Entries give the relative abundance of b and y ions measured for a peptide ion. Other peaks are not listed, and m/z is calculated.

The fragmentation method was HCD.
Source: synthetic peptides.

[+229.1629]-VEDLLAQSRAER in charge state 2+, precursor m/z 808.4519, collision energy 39
175.119 470 y1
304.162 50 y2
329.239 320 b1
375.199 110 y3
458.281 230 b2
522.301 220 y9^2+
573.308 999 b3
579.815 40 y10^2+
621.356 150 b9^2+
686.392 300 b4
721.396 330 b11^2+
799.476 549 b5
817.427 40 y7
870.513 230 b6
930.512 40 y8
998.572 100 b7
1043.596 190 y9
1085.604 50 b8
1158.623 60 y10
1287.665 70 y11

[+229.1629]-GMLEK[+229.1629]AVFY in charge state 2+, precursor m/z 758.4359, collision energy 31
287.192 40 b1
329.150 30 y2
418.232 70 b2
509.312 140 b5^2+
531.316 60 b3
544.831 450 b6^2+
594.365 999 b7^2+
660.359 110 b4
667.899 589 b8^2+
856.513 70 y5
985.556 30 y6
1088.654 20 b6
1098.640 40 y7
1187.722 20 b7
1229.680 20 y8

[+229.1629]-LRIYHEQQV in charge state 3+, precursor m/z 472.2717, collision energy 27
118.086 70 y1
246.145 60 y2
388.255 20 b4^2+
456.784 320 b5^2+
521.306 420 b6^2+
585.335 999 b7^2+
649.364 370 b8^2+

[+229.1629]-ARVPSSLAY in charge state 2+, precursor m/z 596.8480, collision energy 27
182.081 160 y1
253.118 170 y2
370.734 30 b5^2+
414.250 150 b6^2+
457.308 70 b2
470.793 480 b7^2+
506.311 999 b8^2+
556.377 40 b3
637.319 50 y6
827.494 100 b6
940.578 190 b7
1011.615 130 b8

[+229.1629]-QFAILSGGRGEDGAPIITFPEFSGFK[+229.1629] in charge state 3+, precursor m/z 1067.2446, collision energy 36
120.081 51 Imm-F
358.229 341 b1
376.276 303 y1
505.297 177 b2
520.784 101 y7^2+
523.344 114 y2
576.334 253 b3
580.366 303 y3
594.319 38 y8^2+
667.398 303 y4
673.375 38 b11^2+
689.418 228 b4
730.888 746 b12^2+
759.399 76 b13^2+
794.918 215 b14^2+
802.502 164 b5
814.466 303 y5
843.444 164 b15^2+
889.534 63 b6
899.986 367 b16^2+
943.509 126 y6
946.556 25 b7
956.528 266 b17^2+
1003.577 38 b8
1007.052 202 b18^2+
1040.561 999 y7
1080.586 89 b19^2+
1156.100 25 y20^2+
1187.630 215 y8
1193.634 38 b21^2+
1199.616 38 y21^2+
1256.158 38 y22^2+
1288.677 215 y9
1312.700 25 y23^2+
1348.218 25 y24^2+
1401.762 76 y10
1421.752 38 y25^2+
1460.770 101 b12
1514.846 25 y11
1588.828 63 b14
1611.898 51 y12
1739.957 63 y14
1798.965 13 b16
1912.049 13 b17

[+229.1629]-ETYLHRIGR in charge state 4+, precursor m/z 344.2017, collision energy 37
175.119 829 y1
232.140 160 y2
251.166 50 y4^2+
319.696 719 y5^2+
345.224 430 y3
359.213 999 b1
376.238 500 y6^2+
457.770 100 y7^2+
460.260 609 b2
623.324 100 b3

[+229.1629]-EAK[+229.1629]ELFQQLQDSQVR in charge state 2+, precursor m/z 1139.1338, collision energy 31
175.119 280 y1
359.213 140 b1
430.250 50 b2
489.278 999 y4
604.305 60 y5
716.914 40 b8^2+
732.363 70 y6
787.508 130 b3
837.485 60 b10^2+
845.448 100 y7
894.998 60 b11^2+
916.550 270 b4
924.512 100 y13^2+
938.514 60 b12^2+
960.031 539 y14^2+
973.506 120 y8
1002.544 110 b13^2+
1029.635 120 b5
1052.078 200 b14^2+
1101.565 90 y9
1176.703 130 b6
1248.633 110 y10
1304.761 120 b7
1361.717 190 y11
1432.820 90 b8
1490.760 60 y12
1788.990 220 b11
1919.055 60 y14

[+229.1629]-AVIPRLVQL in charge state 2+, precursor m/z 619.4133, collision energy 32
132.102 40 y1
260.160 270 y2
301.207 609 b1
359.229 60 y3
383.760 460 b5^2+
400.276 559 b2
440.303 140 b6^2+
489.837 280 b7^2+
513.360 999 b3
553.866 889 b8^2+
725.467 490 y6
838.551 310 y7
937.619 500 y8

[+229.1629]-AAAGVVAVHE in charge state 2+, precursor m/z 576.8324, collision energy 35
285.119 999 y2
301.207 50 b1
372.244 60 b2
384.188 90 y3
443.282 60 b3
455.225 60 y4
500.303 140 b4
503.306 80 b9^2+
554.293 20 y5
599.371 539 b5
698.440 440 b6
769.477 889 b7
868.545 430 b8